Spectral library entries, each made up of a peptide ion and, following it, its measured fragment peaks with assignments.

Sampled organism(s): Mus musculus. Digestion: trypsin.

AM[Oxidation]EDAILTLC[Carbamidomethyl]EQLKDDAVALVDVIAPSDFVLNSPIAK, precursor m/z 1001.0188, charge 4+
120.081	179	imm(F)
129.102	81	y1-H2O
136.076	134	?
138.055	162	?
147.113	92	y1
175.119	96	?
185.129	114	?
185.166	81	?
213.159	88	?
218.149	78	y2
219.080	104	b2
300.118	116	PSD internal
302.167	111	?
328.186	204	LVD internal
386.162	81	?
399.223	180	ALVD internal
428.284	192	y4
494.313	81	?
515.321	118	y5
534.188	137	b5
546.256	94	PSDFV internal
551.329	183	?
629.362	188	y6
644.355	275	y12^2
645.974	80	?
647.270	218	b6
678.995	84	?
679.389	252	?
680.381	105	?
701.331	84	?
702.324	189	?
742.447	210	y7
792.472	147	?
858.445	83	?
860.420	101	?
861.407	114	b8
871.957	175	?
901.507	100	?
905.560	103	?
928.499	164	?
931.942	83	b16^2
959.446	101	?
967.439	181	b17^2
968.463	139	?
974.488	83	b9
988.580	100	y9
992.539	496	?
1016.991	82	b18^2
1017.488	153	b18^2+i
1042.615	282	?
1052.498	190	b19^2
1109.557	100	?
1170.681	124	?
1171.647	103	?
1191.644	97	?
1210.632	131	?
1283.752	236	?
1287.692	999	y12
1323.707	151	?
1358.728	280	y13
1359.736	317	y13+i
1451.776	115	?
1469.865	135	?
1471.815	156	y14
Probability correct: 99%

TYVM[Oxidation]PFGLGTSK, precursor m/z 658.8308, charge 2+
101.071	40	?
120.081	26	imm(F)
126.054	25	?
129.102	82	y1-H2O
130.086	28	y1-NH3
136.076	104	imm(Y)
147.113	47	y1
155.117	27	?
159.091	28	?
166.086	309	?
171.112	25	GL internal
175.119	73	?
185.092	34	?
197.127	23	?
215.138	21	?
230.085	60	?
234.144	50	y2
235.143	25	?
237.123	776	a2
242.150	22	?
247.111	145	b2-H2O
255.144	32	?
265.118	559	b2
291.134	22	?
295.140	46	?
298.176	23	?
313.150	41	?
335.193	26	y3
346.177	45	b3-H2O
359.203	189	?
364.186	233	b3
374.204	25	y4-H2O
387.239	23	?
392.214	106	y4
403.723	40	y8^2
410.175	29	YVM[Oxidation] internal
438.169	31	?
445.242	52	y9-CH4SO^2
468.236	26	y9-H2O^2
477.240	57	y9^2
505.297	47	y5
511.219	59	b4
555.289	48	?
562.321	185	y6
573.298	24	PFGLGT internal
615.312	39	?
626.830	73	parent-CH4SO^2
641.333	28	?
642.322	25	?
685.323	72	?
709.386	97	y7
717.320	61	?
733.849	22	?
775.357	26	?
788.431	93	y8-H2O
806.440	999	y8
858.393	26	?
889.477	175	y9-CH4SO
935.463	25	y9-H2O
953.477	155	y9
988.546	120	y10-CH4SO
1052.542	102	y10
1272.593	24	?
1336.588	24	?
Probability correct: 99%

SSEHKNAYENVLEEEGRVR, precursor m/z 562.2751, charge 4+
102.055	206	imm(E)
110.071	262	imm(H)
120.081	97	?
129.066	86	?
129.102	166	?
136.076	634	imm(Y)
147.076	184	a2
147.113	78	?
175.072	119	b2
175.119	245	y1
186.123	117	NV-CO internal
191.086	68	?
207.113	96	?
214.118	53	NV internal
215.139	54	?
244.093	70	EN internal
244.158	171	y4^2
265.119	75	?
266.161	55	HK internal
267.108	51	EH internal
308.679	82	y5^2
363.679	74	?
373.201	210	y6^2
377.679	78	b7^2
413.176	51	?
436.700	110	?
437.722	294	y7^2
445.212	344	?
459.208	63	b8^2
487.308	62	y4
494.264	999	y8^2
509.732	93	?
523.726	82	b9^2
530.756	55	?
543.798	379	y9^2
548.790	74	?
553.771	53	?
558.022	73	parent-NH3^4
558.263	75	?
569.273	59	b5
580.753	67	b10^2
592.308	92	y10-NH3^2
600.820	805	y10^2
606.304	67	?
642.657	59	?
648.329	120	y16^3
656.336	204	y11-H2O^2
656.831	226	y11-NH3^2
665.341	688	y11^2
670.826	91	?
685.343	79	?
728.367	81	y6-NH3
743.364	95	?
746.873	200	y12^2
754.348	131	b7
782.390	124	y13^2
783.438	51	?
839.410	215	y14^2
857.407	119	y7-NH3
886.483	51	?
887.490	88	?
903.456	88	y15^2
906.431	74	?
970.496	88	y8-NH3
Probability correct: 99%